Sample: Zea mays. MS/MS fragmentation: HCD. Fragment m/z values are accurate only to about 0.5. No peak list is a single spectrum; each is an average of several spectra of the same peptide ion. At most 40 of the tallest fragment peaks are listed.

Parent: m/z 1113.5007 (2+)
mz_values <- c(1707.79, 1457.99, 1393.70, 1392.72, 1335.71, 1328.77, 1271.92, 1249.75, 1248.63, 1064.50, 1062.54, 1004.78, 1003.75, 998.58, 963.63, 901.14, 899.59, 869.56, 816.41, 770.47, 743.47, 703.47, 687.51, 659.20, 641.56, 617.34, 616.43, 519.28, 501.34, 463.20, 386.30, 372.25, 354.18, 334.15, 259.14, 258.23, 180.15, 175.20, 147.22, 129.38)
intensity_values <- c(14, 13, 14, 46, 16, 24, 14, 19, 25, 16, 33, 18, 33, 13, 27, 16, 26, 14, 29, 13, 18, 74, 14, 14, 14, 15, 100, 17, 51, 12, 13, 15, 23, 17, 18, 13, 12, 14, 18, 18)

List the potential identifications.
EELM[Oxidation]WEGSSVVM[Oxidation]LSPDEQK (confidence 95%)

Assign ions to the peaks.
y1 = 147.22, y5 = 616.43, y6 = 703.47, y8 = 963.63, y9 = 1062.54, y11 = 1248.63, y12 = 1335.71, y13 = 1392.72, b2 = 259.14, b3 = 372.25, y2-NH3 = 258.23, y3-H2O = 386.30, b3-H2O = 354.18, b4-H2O = 501.34, b4 or y4 = 519.28, b6-H2O or y7 = 816.41, b15 or y15 = 1707.79, y5 M+1 = 617.34, y11 M+1 = 1249.75, y13 M+1 = 1393.70